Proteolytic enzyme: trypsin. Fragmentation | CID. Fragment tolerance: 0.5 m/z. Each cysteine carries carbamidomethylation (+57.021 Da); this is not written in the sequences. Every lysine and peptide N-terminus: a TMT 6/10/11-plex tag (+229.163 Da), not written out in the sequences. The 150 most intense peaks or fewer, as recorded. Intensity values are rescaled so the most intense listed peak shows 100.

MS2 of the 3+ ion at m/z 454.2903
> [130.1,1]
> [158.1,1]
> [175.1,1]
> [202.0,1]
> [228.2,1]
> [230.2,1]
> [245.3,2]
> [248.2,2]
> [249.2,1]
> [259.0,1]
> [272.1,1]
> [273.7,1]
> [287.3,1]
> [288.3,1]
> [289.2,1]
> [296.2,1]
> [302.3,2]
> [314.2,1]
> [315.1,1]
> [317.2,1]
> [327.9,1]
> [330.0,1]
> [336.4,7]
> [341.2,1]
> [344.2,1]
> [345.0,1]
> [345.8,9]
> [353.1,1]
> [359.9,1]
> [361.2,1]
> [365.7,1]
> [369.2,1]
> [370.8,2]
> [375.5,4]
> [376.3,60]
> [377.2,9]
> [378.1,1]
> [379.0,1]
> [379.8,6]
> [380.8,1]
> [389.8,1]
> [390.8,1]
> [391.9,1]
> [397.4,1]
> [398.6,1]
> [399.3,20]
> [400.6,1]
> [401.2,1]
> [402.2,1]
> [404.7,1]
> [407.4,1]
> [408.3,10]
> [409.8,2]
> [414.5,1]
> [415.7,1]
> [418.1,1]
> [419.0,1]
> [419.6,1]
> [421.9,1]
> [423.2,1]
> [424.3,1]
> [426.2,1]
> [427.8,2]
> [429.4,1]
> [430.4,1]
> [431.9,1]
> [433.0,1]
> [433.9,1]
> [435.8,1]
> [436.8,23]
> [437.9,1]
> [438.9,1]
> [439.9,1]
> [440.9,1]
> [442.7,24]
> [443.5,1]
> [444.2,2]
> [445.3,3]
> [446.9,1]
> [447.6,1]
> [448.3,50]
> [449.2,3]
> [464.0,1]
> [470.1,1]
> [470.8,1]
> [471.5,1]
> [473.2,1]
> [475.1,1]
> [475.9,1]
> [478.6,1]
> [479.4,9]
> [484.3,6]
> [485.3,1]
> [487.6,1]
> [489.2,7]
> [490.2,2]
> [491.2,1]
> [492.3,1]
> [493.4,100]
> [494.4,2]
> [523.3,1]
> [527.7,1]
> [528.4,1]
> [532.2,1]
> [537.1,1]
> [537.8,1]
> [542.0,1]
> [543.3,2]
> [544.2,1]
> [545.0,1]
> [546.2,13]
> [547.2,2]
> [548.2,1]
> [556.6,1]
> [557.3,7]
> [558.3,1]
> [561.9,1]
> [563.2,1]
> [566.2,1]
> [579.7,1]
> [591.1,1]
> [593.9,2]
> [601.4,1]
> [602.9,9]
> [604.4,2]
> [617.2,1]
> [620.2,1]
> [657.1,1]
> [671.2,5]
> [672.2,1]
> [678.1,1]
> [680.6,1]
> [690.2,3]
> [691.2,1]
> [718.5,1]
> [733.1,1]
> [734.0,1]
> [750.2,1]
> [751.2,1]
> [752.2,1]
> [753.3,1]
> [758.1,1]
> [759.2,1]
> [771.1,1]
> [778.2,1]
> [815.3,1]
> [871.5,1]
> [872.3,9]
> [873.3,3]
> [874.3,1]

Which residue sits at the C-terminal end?
K = lysine.

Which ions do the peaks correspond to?
- y1 +K, 376.3
- y2 +I, 489.2
- y3 +G, 546.2
- y4 +G, 602.9
- y5 +S, 690.2
- y5++, 345.8
- y6++ +Q, 409.8
- b3 +TIV, 543.3
- b4 +Q, 671.2
- b5++ +S, 379.8
- b6++ +G, 408.3
- b7 +G, 872.3
- b7++, 436.8
- b8++ +I, 493.4
- b6-H2O++, 399.3
- b8-H2O++, 484.3
- precursor-H2O+++, 448.3
- y1 13C, 377.2
- y2 13C, 490.2
- b3 13C, 544.2
- y3 13C, 547.2
- b4 13C, 672.2
- y5 13C, 691.2
- b7 13C, 873.3

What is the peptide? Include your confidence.
1) TIVQSGGIK (confidence 99%)

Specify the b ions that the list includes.
b3, b4, b5, b6, b7 and b8.

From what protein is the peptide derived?
Rap1 GTPase-GDP dissociation stimulator 1 (Rap1gds1, E9Q912), residues 485 to 493 (other genes whose proteins hold it: 1).

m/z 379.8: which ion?
That's b5++ at m/z 379.8, in other words the first 5 residues (TIVQS), charge 2+.